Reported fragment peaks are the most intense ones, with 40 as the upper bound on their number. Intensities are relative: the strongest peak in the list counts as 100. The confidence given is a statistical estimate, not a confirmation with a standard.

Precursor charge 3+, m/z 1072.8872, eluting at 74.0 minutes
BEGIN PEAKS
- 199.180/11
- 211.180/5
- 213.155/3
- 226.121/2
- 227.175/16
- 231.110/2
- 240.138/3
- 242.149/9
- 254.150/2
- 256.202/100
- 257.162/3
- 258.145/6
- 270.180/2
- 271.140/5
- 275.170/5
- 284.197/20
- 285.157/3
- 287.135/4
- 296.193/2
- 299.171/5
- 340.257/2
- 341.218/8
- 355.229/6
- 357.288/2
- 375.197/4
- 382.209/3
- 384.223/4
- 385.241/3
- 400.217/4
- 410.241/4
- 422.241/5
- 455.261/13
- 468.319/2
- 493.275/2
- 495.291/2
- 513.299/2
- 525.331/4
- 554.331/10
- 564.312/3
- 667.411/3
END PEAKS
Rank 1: (cam)-LLGNVLVC(cam)VLAHHFGHDFNPQVQAAFQK
Probability: 35%
Lower-ranked matches: something else [65%]
Precursor neutral mass: 3215.640 Da
Marked peaks: 275.17 = y2 | 422.24 = y3 | 493.28 = y4 | 564.31 = y5 | 284.20 = b2 | 341.22 = b3 | 455.26 = b4 | 554.33 = b5 | 667.41 = b6 | 257.16 = y2-H2O | 258.15 = y2-NH3 | 256.20 = a2 | 271.14 = internal GNV | 285.16 = internal LGN | 299.17 = internal VQA | 384.22 = internal LGNV

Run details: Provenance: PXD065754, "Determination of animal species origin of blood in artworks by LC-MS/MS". Sample conditions: extract: tryptic peptide digest. Digested with trypsin. The instrument used was timsTOF HT.